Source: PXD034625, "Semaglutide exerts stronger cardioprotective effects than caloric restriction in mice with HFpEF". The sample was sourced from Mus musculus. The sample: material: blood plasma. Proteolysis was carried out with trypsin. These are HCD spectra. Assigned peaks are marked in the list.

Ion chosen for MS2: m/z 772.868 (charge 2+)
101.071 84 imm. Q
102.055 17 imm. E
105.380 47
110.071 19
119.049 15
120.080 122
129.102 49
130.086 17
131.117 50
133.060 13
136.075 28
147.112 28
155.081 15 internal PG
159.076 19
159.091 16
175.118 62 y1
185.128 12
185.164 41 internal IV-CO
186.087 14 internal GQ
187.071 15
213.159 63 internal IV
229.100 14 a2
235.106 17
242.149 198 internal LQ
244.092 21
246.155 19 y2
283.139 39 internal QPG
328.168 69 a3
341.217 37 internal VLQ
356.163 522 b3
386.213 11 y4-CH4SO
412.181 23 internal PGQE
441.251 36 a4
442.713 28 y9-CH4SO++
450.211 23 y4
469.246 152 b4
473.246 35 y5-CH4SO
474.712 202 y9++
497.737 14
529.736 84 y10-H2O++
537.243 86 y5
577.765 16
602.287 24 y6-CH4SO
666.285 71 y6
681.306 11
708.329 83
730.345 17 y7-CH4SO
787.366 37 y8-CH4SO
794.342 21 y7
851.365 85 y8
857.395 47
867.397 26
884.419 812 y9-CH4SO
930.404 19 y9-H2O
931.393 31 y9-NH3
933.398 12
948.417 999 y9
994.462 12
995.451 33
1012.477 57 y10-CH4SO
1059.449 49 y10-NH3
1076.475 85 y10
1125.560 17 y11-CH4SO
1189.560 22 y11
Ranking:
  C[Pyro-carbamidomethyl]IVLQPGQESGM[Oxidation]AR, 40%